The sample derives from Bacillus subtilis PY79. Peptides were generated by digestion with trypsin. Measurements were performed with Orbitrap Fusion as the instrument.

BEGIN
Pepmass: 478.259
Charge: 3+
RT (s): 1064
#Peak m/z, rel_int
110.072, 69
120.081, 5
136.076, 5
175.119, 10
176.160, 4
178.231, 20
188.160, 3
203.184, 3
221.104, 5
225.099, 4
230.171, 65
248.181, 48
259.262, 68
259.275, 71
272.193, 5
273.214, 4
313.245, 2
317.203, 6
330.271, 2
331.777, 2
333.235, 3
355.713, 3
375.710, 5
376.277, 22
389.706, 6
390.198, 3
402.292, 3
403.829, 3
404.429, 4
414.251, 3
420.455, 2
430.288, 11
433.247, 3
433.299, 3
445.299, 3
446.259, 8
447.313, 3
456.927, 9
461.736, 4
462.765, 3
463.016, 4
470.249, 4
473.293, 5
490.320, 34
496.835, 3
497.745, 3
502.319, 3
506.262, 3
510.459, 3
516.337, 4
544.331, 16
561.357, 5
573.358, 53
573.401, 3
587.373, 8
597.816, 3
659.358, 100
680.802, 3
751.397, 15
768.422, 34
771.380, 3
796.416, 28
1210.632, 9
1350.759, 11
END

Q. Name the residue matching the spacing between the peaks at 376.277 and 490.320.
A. Subtraction gives 114.043, which matches the residue mass of asparagine (N) (114.043).

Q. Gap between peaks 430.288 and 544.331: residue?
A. For a gap of 114.043, the match is asparagine (N), with residue mass 114.043.

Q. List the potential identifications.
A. {"[TMT6plex]-SINDHM[Oxidation]NK[TMT6plex]": 0.99}

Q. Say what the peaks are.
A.
- b4, 659.358
- imm. H, 110.072
- intact tag, 230.171
- y3-CH4SO, 573.358
- a5, 768.422
- y2, 490.320
- b5, 796.416
- y1, 376.277
- b3, 544.331
- b2, 430.288
- parent-CH4SO+++, 456.927
- b5-H2O++, 389.706
- b1, 317.203
- y2-NH3, 473.293
- a3, 516.337
- b5-NH3++, 390.198
- a2, 402.292

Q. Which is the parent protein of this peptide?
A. HTH-type transcriptional regulator MhqR (mhqR, O31672), residues 18 to 25.

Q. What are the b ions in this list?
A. b1, b2, b3, b4 and b5.

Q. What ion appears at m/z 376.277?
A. The identity of the m/z 376.277 peak is y1: the last residue (K), charge 1+.